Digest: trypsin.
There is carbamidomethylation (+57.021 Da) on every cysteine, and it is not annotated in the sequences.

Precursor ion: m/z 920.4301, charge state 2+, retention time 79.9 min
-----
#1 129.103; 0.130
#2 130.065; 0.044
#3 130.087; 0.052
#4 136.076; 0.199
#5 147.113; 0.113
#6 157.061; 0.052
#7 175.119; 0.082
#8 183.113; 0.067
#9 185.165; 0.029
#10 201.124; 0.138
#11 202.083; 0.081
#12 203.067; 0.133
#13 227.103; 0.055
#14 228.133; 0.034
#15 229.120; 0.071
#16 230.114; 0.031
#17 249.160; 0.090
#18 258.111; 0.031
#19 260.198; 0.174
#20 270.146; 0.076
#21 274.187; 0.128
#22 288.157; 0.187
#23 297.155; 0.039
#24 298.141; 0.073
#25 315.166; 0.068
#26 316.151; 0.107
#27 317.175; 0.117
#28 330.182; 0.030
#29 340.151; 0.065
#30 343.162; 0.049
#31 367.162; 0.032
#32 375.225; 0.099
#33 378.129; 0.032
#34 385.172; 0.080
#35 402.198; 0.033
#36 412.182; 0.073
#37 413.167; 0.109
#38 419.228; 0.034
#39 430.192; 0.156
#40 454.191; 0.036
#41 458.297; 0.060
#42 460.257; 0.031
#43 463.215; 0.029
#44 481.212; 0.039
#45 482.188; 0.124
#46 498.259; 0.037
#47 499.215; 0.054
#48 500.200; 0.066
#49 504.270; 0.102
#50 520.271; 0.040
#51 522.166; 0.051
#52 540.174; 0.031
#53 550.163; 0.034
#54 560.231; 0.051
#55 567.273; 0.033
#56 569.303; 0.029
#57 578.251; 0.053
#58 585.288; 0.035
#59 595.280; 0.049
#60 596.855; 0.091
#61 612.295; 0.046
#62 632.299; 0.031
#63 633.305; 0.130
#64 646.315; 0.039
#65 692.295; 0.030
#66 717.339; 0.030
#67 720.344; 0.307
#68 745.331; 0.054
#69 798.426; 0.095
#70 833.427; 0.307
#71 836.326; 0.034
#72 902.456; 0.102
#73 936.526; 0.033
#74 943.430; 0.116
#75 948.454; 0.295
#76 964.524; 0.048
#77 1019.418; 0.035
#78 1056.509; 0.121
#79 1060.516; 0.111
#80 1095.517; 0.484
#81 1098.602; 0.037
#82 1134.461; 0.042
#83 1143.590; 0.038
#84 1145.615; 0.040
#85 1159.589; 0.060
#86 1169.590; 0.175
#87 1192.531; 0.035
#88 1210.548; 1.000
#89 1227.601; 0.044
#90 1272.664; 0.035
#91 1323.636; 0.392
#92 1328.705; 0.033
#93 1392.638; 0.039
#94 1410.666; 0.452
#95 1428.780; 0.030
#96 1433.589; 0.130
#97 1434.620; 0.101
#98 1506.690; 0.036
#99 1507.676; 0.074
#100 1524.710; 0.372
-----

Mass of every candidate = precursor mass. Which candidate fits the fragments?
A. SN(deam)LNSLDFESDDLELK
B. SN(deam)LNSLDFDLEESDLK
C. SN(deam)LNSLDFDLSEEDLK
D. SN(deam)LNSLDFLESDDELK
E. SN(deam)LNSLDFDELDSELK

C fits best. Matching b and y ions: 12 for A, 15 for B, 17 for C, 13 for D and 13 for E.

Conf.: highly likely
Peak identities:
129.103,y1-H2O
130.087,y1-NH3
147.113,y1
183.113,int SL-H2O
201.124,int SL
202.083,int NS
203.067,b2
228.133,int LN
229.120,int N(deam)L
260.198,y2
288.157,a3
297.155,int LNS-H2O
298.141,b3-H2O
315.166,int LNS
316.151,b3
343.162,int N(deam)LN
375.225,y3
378.129,int DFD
402.198,a4
412.182,b4-H2O
413.167,b4-NH3
430.192,b4
499.215,b5-H2O
500.200,b5-NH3
504.270,y4
612.295,b6-H2O
633.305,y5
717.339,a7
720.344,y6
745.331,b7
833.427,y7
948.454,y8
1095.517,y9
1192.531,y10-H2O
1210.548,y10
1323.636,y11
1410.666,y12
1506.690,y13-H2O
1507.676,y13-NH3
1524.710,y13